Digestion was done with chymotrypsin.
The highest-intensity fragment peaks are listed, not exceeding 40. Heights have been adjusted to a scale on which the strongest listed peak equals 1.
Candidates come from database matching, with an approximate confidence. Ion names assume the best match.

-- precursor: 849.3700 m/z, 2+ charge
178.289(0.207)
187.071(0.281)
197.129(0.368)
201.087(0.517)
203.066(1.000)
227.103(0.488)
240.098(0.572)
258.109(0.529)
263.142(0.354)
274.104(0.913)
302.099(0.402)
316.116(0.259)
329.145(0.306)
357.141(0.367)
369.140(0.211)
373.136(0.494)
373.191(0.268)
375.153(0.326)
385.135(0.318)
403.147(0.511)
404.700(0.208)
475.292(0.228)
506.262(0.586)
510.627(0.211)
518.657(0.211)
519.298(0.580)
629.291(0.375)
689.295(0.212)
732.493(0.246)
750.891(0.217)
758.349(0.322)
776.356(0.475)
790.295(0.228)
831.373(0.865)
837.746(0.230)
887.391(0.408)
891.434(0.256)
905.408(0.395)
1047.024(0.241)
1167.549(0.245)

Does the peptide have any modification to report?
None.

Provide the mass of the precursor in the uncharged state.
Computed: 1696.725 Da. Method: (m/z − 1.00728) × 2.

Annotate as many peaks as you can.
ion	m/z
y2+ +ML	263.142
y4+ +KQ	519.298
y8+	891.434
y10+ +EF	1167.549
b2+ +SD	203.066
b3+ +A	274.104
b4+ +E	403.147
y3-H2O+	373.191
b4-H2O+	385.135
b7-NH3+	790.295
a4+	375.153
internal ADD	302.099
internal DAE	316.116
internal AEQ	329.145
internal ADDA	373.136

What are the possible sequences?
SDAEQEFADDAKQML (firm, 99%)

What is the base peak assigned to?
That's b2+ at m/z 203.066, in other words the first 2 residues (SD), charge 1+.

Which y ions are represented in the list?
y2, y4, y8 and y10.

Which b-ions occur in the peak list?
b2, b3 and b4.